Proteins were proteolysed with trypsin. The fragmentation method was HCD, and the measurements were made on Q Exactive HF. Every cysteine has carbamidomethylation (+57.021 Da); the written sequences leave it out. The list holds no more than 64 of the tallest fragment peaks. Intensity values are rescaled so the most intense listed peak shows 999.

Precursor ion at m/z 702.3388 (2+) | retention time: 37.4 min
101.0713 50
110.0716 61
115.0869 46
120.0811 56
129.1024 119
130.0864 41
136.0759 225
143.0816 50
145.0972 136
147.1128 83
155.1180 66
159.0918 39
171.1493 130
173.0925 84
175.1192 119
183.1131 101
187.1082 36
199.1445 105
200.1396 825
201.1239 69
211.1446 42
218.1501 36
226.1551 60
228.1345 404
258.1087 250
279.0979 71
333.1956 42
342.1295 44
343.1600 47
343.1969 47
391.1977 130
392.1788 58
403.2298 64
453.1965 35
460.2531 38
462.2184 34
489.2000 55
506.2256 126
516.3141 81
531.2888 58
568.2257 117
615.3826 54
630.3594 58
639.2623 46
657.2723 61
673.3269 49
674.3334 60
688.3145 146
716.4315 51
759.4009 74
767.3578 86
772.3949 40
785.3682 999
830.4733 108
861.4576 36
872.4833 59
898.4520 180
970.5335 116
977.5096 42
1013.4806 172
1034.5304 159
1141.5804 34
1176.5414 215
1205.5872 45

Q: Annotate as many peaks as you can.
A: 147.1128 y1 | 218.1501 y2 | 462.2184 y4 | 688.3145 y6 | 785.3682 y7 | 898.4520 y8 | 1013.4806 y9 | 1176.5414 y10 | 228.1345 b2 | 391.1977 b3 | 506.2256 b4 | 129.1024 y1-H2O | 130.0864 y1-NH3 | 201.1239 y2-NH3 | 767.3578 y7-H2O | 489.2000 b4-NH3 | 200.1396 a2 | 211.1446 int. LP | 279.0979 int. YD | 392.1788 int. LYD | 453.1965 int. PPEE | 568.2257 int. PPEED | 639.2623 int. PPEEDA | 136.0759 immonium Y

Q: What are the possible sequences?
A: NLYDLPPEEDAK (secure, 99%)

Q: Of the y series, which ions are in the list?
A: y1, y2, y4, y6, y7, y8, y9 and y10.